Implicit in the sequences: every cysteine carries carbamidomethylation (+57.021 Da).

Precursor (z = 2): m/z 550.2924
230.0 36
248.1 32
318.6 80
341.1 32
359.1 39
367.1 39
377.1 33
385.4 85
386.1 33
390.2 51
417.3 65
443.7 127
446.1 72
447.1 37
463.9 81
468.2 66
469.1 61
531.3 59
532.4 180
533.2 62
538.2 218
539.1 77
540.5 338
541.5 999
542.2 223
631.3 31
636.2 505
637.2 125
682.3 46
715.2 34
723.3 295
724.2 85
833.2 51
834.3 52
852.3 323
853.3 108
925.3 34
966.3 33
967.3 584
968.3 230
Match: K[Label:2H(4)]DESPATWR[Label:13C(6)] (confidence 99%)
PTMs: a SILAC label on K1 and a heavy SILAC label on R9; Chemical formula: C41[13C]6H68[2H]4N14O16; Monoisotopic mass: 1098.5703 Da; Share of listed intensity explained: 70%; Backbone bonds with an ion: 6 of 8; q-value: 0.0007; Precursor neutral mass: 1098.570 Da; Stretches of unproven order: P5-A6, W8-R9
Explained peaks:
541.5 prec-H2O++
967.3 y8+
636.2 y5+
852.3 y7+
723.3 y6+
968.3 y8+ isotope
542.2 prec-NH3++
637.2 y5+ isotope
853.3 y7+ isotope
724.2 y6+ isotope
318.6 y5++
446.1 b4-H2O+
468.2 y3+
834.3 y7-H2O+
359.1 b3-H2O+
367.1 y2+
230.0 b2-H2O+
715.2 b7-H2O+
377.1 b3+
248.1 b2+

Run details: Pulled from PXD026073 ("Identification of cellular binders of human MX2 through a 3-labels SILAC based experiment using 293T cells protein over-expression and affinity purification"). Sample origin: Homo sapiens. Sample conditions: strain: 293T; material: cell lysate; extract: streptavidin affinity purification. Digestion of the proteins employed trypsin. Instrument of acquisition: LTQ Orbitrap Velos. Low-resolution MS/MS; allow 0.5 m/z on fragment masses.